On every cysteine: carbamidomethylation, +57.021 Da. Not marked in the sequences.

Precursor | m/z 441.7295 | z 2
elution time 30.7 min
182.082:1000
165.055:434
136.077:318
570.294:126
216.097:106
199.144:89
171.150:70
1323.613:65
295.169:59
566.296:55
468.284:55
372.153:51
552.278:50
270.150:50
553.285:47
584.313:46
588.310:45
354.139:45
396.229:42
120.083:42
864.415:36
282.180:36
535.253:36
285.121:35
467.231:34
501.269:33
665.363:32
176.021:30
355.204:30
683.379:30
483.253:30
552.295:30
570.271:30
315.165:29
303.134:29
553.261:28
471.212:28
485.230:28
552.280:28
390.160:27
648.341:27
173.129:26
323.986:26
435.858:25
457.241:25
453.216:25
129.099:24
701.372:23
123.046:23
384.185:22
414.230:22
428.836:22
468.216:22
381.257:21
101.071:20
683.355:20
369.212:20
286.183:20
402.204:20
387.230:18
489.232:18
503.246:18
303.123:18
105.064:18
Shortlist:
* VVSQSSIY (95%)
Chemical formula: C39H63N9O14
Theoretical neutral mass: 881.4494 Da
Precursor error: -5.7 ppm
Explained intensity: 53%
Protein's organism: Pan troglodytes
Observed mass: 881.444 Da
Peptide ends: one end was not made by the enzyme
What each peak is:
* 182.082 = y1
* 295.169 = y2
* 199.144 = b2
* 414.230 = b4
* 501.269 = b5
* 588.310 = b6
* 701.372 = b7
* 396.229 = b4-H2O
* 483.253 = b5-H2O
* 570.294 = b6-H2O
* 683.379 = b7-H2O
* 171.150 = a2
* 216.097 = int. SQ
* 285.121 = int. SQS-H2O
* 303.134 = int. SQS
* 315.165 = int. VSQ
* 101.071 = imm Q
* 136.077 = imm Y

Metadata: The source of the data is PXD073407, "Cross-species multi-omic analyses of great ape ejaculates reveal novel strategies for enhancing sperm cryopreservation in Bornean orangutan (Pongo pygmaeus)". Organisms in this study: Pan troglodytes and Pongo pygmaeus. Conditions of this sample: material: seminal plasma. The protease here was trypsin. Measured on Orbitrap Fusion.